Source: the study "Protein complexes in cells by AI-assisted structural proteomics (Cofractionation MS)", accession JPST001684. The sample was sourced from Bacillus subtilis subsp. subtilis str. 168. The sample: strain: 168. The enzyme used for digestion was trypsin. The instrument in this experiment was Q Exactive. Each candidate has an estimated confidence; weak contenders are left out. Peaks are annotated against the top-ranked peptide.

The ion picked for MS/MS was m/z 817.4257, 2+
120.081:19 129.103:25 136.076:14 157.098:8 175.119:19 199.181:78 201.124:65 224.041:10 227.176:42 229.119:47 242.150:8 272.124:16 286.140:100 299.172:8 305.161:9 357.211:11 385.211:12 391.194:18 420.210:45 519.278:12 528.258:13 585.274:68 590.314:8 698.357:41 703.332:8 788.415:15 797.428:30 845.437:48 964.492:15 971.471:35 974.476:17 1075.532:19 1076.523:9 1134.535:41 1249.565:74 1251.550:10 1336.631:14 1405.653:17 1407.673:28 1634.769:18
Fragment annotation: [(120.081, "imm(F)"), (129.103, "y1-H2O"), (199.181, "a2"), (201.124, "y2-NH3"), (227.176, "b2"), (242.150, "IAG internal"), (286.140, "AVN[Deamidated] internal"), (299.172, "IAGG internal"), (420.210, "y4"), (519.278, "y5"), (590.314, "y6"), (788.415, "y8"), (845.437, "y9"), (974.476, "y10"), (1075.532, "y11"), (1336.631, "y14"), (1407.673, "y15")]
Putative peptide: LIAGGFTEGPTAVN[Deamidated]SAK
Confidence: probable, 85%
Not ruled out: none of these - outside chance, 15%
Elemental formula: C72H116N18O25 | Mass error: +0.6 ppm | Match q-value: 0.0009 | Species: Bacillus subtilis | Measured neutral mass: 1632.837 Da | Residues the ladder does not order: G4-F6, P10-T11, N14-K17